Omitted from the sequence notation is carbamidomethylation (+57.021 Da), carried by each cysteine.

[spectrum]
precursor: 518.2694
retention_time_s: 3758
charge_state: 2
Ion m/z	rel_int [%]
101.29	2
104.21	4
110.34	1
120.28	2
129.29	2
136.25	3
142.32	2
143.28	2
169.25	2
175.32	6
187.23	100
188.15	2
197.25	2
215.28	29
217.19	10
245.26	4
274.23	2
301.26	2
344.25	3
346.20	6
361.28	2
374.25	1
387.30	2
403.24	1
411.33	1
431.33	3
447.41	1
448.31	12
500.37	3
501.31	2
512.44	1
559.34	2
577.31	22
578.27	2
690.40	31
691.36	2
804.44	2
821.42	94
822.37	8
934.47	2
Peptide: TIMLESWR - 0.99
Monoisotopic mass: 1034.5219 Da
Precursor mass error: +2.3 ppm
Explained intensity: 85%
Bonds covered: 6 of 7
Stretches of unproven order: T1-I2
Assignments: 187.23 a2, 821.42 y6, 690.40 y5, 215.28 b2, 577.31 y4, 448.31 y3, 822.37 y6 13C, 175.32 y1, 346.20 b3, 104.21 imm. M, 344.25 y2-NH3, 691.36 y5 13C, 361.28 y2, 559.34 y4-H2O, 578.27 y4 13C

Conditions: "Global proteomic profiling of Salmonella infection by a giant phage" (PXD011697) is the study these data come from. Sample organism: Salmonella phage SPN3US. Sample details: material: cells; medium: M9CA medium with glucose. The protease used was trypsin. These spectra were measured on Orbitrap Fusion Lumos. Fragments were measured at unit resolution, so match them within 0.5 m/z.